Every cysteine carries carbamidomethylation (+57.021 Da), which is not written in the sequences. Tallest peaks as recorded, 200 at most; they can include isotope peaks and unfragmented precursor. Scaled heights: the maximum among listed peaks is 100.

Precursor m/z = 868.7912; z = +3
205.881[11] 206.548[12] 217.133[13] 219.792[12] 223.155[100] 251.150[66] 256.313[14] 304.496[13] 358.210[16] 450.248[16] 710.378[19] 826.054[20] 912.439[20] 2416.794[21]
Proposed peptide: HIQAISPNYEIRPFLDTTGYIR
Confidence: uncertain
Assigned peaks: 223.155 [a2]; 251.150 [b2]; 358.210 [int PFL]; 450.248 [b4]; 710.378 [y6]

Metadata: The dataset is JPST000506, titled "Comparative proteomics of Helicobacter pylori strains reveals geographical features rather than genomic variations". Sample conditions: organism: Helicobacter pylori. The peptides come from proteins digested with trypsin.